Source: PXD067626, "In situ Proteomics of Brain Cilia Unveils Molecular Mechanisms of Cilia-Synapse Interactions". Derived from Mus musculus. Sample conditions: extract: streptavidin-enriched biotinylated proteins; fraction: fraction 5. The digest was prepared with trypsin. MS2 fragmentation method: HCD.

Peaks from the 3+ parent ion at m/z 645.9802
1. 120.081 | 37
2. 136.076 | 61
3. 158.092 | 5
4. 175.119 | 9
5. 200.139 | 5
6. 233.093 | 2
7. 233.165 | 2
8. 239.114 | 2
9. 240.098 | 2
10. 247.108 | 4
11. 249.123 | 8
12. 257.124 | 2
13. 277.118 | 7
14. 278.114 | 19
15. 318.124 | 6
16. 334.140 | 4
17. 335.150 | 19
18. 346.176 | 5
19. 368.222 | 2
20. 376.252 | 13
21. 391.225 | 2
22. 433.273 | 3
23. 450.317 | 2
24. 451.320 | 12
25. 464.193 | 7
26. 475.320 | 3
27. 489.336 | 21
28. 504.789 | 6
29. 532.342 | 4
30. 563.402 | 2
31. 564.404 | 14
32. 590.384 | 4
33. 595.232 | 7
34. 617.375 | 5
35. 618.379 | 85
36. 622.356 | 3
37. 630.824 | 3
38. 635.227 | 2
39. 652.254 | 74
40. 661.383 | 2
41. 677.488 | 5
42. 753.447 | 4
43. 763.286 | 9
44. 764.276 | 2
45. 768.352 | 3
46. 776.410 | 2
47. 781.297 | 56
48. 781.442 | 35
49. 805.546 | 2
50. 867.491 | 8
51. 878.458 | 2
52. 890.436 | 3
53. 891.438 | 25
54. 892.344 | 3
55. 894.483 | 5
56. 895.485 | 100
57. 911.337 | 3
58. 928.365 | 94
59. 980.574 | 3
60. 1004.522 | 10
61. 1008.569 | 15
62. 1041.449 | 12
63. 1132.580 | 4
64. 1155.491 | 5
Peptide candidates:
  [TMTpro]-ALEYNIFEGMEC[Carbamidomethyl]R (firm, 99%)
PTMs: a TMTpro tag on the N-terminus and carbamidomethylation on C12; Formula: C78[13C]7H131N19[15N]2O26S2; Backbone bonds with an ion: 12 of 12; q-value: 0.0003; Source protein: Dihydropyrimidinase-related protein 2 (Dpysl2, O08553); Position in protein: 428-440; Species: Mus musculus; Neutral mass: 1934.919 Da; Specificity: one end was not made by the enzyme; Residues the ladder does not order: none
Interpreted peaks: {"F immonium": 120.081, "Y immonium": 136.076, "y1-NH3": 158.092, "y1": 175.119, "int. FE-CO": 249.123, "int. FE": 277.118, "int. YN": 278.114, "y2-NH3": 318.124, "int. FEG": 334.140, "y2": 335.150, "b1": 376.252, "y3": 464.193, "b2": 489.336, "a3": 590.384, "y4": 595.232, "b3": 618.379, "y5-NH3": 635.227, "y5": 652.254, "a4": 753.447, "y6-H2O": 763.286, "y6-NH3": 764.276, "y6": 781.297, "b4": 781.442, "a5": 867.491, "b5-NH3": 878.458, "b5": 895.485, "y7-NH3": 911.337, "y7": 928.365, "a6": 980.574, "b6": 1008.569, "y8": 1041.449, "y9": 1155.491}